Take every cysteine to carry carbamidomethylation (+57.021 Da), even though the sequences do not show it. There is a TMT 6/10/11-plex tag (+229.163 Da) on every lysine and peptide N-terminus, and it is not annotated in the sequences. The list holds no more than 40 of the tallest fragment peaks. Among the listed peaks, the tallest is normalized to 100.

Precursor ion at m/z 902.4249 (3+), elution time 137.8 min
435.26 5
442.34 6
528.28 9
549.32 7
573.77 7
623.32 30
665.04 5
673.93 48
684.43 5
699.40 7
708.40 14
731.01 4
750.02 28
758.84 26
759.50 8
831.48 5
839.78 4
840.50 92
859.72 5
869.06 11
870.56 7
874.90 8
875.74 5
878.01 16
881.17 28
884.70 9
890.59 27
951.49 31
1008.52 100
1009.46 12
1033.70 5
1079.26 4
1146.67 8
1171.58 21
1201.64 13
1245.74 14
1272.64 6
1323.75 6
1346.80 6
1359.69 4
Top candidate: LVSSPCCIVTSTYGWT(+27.99)ANM(+15.99)ER
Confidence: doubtful, 30%
Runners-up: LVSSPCCIVTSTYGW(+15.99)T(+27.99)ANMER - doubtful, 10%
Observed mass: 2704.253 Da
Fragment annotation for the leading candidate: b2+ 442.34, b9++ 623.32, b10-H2O++ 665.04, b10++ 673.93, b11-H2O++ 708.40, y12++ 731.01, b12-H2O++ 758.84, b13-H2O++ 840.50, b14-H2O++ 869.06, b14++ 878.01, y7+ 951.49, y8+ 1008.52, y8+ 13C 1009.46, b7+ 1033.70, b8+ 1146.67, y9+ 1171.58, b19++ 1201.64, b9+ 1245.74, y10+ 1272.64, b10+ 1346.80, y11+ 1359.69

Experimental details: The sample originates from Homo sapiens. Protease: trypsin. The instrument was Orbitrap Fusion Lumos, and the fragmentation method was CID. The fragment scans are low resolution (about ±0.5 m/z).